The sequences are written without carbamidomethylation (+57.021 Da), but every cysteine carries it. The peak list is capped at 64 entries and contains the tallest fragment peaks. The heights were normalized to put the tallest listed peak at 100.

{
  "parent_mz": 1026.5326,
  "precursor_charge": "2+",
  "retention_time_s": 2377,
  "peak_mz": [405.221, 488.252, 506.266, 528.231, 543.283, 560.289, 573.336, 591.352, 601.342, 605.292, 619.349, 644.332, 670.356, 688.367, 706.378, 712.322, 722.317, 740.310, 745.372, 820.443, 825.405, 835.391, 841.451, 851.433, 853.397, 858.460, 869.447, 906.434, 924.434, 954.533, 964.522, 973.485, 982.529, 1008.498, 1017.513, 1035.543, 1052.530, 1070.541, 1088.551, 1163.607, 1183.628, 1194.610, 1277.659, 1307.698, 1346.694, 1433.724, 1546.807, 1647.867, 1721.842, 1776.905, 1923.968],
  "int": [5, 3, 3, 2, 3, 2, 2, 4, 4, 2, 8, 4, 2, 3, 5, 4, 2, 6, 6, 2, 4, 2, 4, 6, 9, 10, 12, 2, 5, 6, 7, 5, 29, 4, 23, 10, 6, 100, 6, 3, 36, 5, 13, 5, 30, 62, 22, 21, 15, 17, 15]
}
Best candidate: KFETLSYLPDLTD[Dehydrated]SELAK
Confidence in the match: low
Lower-ranked matches: KFETLSYLPDLTDS[Dehydrated]ELAK - very low; KFETLSYLPDLTDSE[Dehydrated]LAK - very low
The doubt is over which residue is modified.
Peak identities under the best match: y10 1070.541, y13 1433.724, y11 1183.628, y12 1346.694, b8 982.529, y14 1546.807, y15 1647.867, y16 1776.905, y17 1923.968, b15 1721.842, b7 869.447, y8 858.460, b5 619.349, b8-H2O 964.522, a8 954.533, y7 745.372, b7-H2O 851.433, y10-H2O 1052.530, b11 1307.698, b10 1194.610, b6 706.378, b3 405.221, y9 973.485, a5 591.352, a7 841.451, b5-H2O 601.342, y6 644.332, b4-H2O 488.252, b4 506.266, b6-H2O 688.367

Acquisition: The sample comes from Arabidopsis thaliana. Proteins were cut into peptides with trypsin. Instrument used: Q Exactive.